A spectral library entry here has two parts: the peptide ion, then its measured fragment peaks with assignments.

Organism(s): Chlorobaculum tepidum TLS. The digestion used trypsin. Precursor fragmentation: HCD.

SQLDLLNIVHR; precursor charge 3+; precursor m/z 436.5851
[181.061,215] [183.113,181] [196.090,65] [197.128,97] [198.087,69](b2-18) [199.072,78](b2-17)
[199.181,126] [201.123,286](int(LD-28)) [206.127,62](y3(2+)) [207.113,109] [210.950,147] [212.947,83]
[216.098,659](b2) [228.134,109](int(LN)) [229.118,326](int(LD)) [235.108,121] [236.111,196] [237.135,61](int(VH))
[237.222,51] [266.255,55] [267.109,98] [282.939,62] [295.152,188](y2-17) [303.178,65]
[312.178,370](y2) [314.281,68] [340.152,57] [341.217,68](int(LLN)) [342.202,132](int(LDL)) [367.194,62]
[376.314,56] [394.215,56](y3-17) [411.246,568](y3) [427.182,102](b4-17) [444.209,77](b4) [493.231,63]
[524.330,341](y4) [534.311,79] [621.346,170](y5-17) [638.373,999](y5) [649.347,133] [751.458,480](y6)
[816.672,63] [864.542,190](y7) [979.567,197](y8) [1002.880,71]
Confidence: 99%

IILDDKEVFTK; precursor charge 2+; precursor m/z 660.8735
[183.113,149] [185.165,73] [197.128,155] [199.180,999](a2) [201.087,80] [201.123,283](int(LD-28))
[215.139,128] [216.098,151] [221.092,160] [227.175,510](b2) [228.134,124] [229.118,233](int(LD))
[230.150,121](y2-18) [248.160,196](y2) [249.160,71] [260.197,175] [265.118,98] [275.208,75]
[276.169,69] [286.139,142] [288.203,180] [293.114,166] [311.135,181] [357.213,94](int(KEV))
[395.229,160](y3) [410.204,103] [429.126,119] [433.733,87](y7(2+)) [444.208,110] [471.329,239]
[475.287,153] [491.249,82](y8(2+)) [494.297,113](y4) [547.790,386](y9(2+)) [556.273,69] [583.271,78]
[587.266,71] [590.314,254] [601.283,132] [604.333,211](y10(2+)) [623.338,93](y5) [633.360,120]
[665.363,102] [685.317,77] [700.351,129] [703.399,400] [751.433,170](y6) [756.353,89]
[756.460,107] [802.464,220] [802.871,95] [845.440,170] [847.420,104] [857.512,85]
[866.462,224](y7) [867.380,70] [885.391,112] [931.505,115] [948.460,83] [981.488,414](y8)
[1076.567,121](y9-18) [1078.570,113] [1094.573,745](y9) [1207.655,82](y10)
Confidence: 99%